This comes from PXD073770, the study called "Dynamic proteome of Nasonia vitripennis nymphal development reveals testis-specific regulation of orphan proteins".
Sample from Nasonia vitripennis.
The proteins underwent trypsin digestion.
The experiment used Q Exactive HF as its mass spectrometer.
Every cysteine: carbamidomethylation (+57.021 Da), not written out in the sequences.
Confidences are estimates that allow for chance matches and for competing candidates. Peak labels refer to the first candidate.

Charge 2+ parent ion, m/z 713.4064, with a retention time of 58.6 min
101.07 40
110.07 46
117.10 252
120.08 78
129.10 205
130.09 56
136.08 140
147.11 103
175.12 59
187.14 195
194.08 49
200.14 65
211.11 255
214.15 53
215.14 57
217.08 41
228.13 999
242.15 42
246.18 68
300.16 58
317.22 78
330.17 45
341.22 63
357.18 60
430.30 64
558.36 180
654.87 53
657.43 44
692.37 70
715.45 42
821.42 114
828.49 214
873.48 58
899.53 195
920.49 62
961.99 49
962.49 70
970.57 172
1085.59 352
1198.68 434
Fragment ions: 228.13: b2, 1198.68: y13, 1085.59: y12, 211.11: b2-NH3, 828.49: y9, 129.10: y1-H2O, 899.53: y10, 558.36: y6, 970.57: y11, 147.11: y1, 317.22: y3, 246.18: y2, 200.14: a2, 430.30: y4, 341.22: b3, 357.18: QID internal, 300.16: IDA internal, 130.09: y1-NH3, 214.15: QI-CO internal, 657.43: y7, 242.15: QI internal, 101.07: immonium Q
Shortlist:
* VQIDAANGVGALAVK | very high
Chemical formula: C62H108N18O20
Monoisotopic mass: 1424.7987 Da
Precursor error: -0.3 ppm
Matched intensity: 72%
Bond coverage: 11 of 14
Protein match: Phosphoacetylglucosamine mutase (100117559, A0A7M7IQB0)
Residues: 217-231
Protein's organism: Nasonia vitripennis
Measured neutral mass: 1424.798 Da
Residues whose order the peaks leave open: V1-Q2, N7-G8, G10-A11